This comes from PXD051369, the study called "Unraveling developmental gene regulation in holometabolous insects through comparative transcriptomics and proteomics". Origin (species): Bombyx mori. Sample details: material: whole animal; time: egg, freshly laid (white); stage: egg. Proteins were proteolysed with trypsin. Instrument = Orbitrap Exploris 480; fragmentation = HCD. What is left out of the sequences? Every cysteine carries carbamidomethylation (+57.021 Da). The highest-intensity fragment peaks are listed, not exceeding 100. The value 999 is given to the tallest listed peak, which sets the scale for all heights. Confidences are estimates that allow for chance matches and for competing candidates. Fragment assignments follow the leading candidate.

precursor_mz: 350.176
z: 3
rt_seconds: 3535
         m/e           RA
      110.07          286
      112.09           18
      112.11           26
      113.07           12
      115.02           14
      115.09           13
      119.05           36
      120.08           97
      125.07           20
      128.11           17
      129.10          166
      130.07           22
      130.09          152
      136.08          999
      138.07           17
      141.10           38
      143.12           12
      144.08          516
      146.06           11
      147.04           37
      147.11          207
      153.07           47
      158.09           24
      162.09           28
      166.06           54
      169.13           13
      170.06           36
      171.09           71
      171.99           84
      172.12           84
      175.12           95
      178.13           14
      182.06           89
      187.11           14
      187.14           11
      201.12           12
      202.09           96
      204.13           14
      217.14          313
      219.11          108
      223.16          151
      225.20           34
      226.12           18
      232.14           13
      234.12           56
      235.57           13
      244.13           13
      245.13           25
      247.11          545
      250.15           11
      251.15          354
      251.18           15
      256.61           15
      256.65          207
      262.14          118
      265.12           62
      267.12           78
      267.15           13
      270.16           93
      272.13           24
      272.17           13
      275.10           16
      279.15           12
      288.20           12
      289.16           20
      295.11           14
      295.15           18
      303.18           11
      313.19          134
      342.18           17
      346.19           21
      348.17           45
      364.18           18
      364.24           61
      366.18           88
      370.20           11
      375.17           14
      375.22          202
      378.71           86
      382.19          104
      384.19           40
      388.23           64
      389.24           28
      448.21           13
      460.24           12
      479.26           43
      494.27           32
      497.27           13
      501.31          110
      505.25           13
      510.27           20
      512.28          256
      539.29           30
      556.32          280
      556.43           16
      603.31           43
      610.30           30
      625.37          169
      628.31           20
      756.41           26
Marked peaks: 147.11 = y1 +K | 262.14 = y2 +D | 375.22 = y3 +L | 512.28 = y4 +H | 256.65 = y4^2+ | 625.37 = y5 +L | 313.19 = y5^2+ | 756.41 = y6 +M | 378.71 = y6^2+ | 460.24 = y7^2+ +Y | 129.10 = y1-18 | 130.09 = y1-17 | 244.13 = y2-18 | 494.27 = y4-18 | 370.20 = y6-17^2+ | 275.10 = b2-18 | 265.12 = a2 | 364.24 = internal LHL | 366.18 = internal HLD | 382.19 = internal MLH | 479.26 = internal LHLD | 110.07 = immonium H | 136.08 = immonium Y
Rank 1: EYMLHLDK
P(correct): 0.99
Modified residues: none
Calculated mass: 1047.5059 Da
Explained intensity: 43%
Bonds covered: 7 of 7
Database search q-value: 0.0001
Source protein: Angiotensin-converting enzyme (BmAcer, Q9NDS8)
Position in protein: 38-45
Organism: Bombyx mori
Measured neutral mass: 1047.506 Da
Order not fixed by the main ion series: none